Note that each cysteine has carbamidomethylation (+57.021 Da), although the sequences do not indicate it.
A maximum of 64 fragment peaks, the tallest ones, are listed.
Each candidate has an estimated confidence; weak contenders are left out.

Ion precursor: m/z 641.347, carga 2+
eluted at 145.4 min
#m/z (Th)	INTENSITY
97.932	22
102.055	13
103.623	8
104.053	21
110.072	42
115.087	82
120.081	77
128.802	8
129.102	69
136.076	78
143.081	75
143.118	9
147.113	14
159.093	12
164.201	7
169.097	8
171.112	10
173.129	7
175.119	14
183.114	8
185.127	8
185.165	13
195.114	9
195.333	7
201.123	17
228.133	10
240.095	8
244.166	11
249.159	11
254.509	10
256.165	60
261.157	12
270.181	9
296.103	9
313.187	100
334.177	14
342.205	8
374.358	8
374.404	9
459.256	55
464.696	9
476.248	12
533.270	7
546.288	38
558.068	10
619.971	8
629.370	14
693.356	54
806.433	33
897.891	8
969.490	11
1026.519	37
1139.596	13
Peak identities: 115.087 a1, 120.081 Imm-F, 129.102 y1-H2O, 136.076 Imm-Y, 143.081 b1, 143.118 int. LG-CO, 147.113 y1, 171.112 int. LG, 256.165 b2, 261.157 y2, 313.187 b3, 334.177 int. LGY, 459.256 y4, 476.248 b4, 546.288 y5, 693.356 y6, 806.433 y7, 969.490 y8, 1026.519 y9, 1139.596 y10
Leading candidate: [Carbamyl]-VLGYIFSPTNK
Match probability: 90%
Modifications: carbamylation on the N-terminus; Intensity explained: 70%; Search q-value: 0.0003; From protein: CUB domain-containing protein (NEMVEDRAFT_v1g232647, A7S3L6); Location: 33-43; Taxon: Nematostella vectensis; Observed mass: 1280.679 Da

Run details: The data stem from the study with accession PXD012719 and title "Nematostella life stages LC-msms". Sample organism: Nematostella vectensis. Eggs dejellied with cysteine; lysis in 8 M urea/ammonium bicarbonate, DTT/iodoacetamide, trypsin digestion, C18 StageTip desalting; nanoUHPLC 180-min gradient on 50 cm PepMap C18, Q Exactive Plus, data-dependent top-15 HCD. Protein cleavage by trypsin. Tandem mass spectra were obtained by HCD.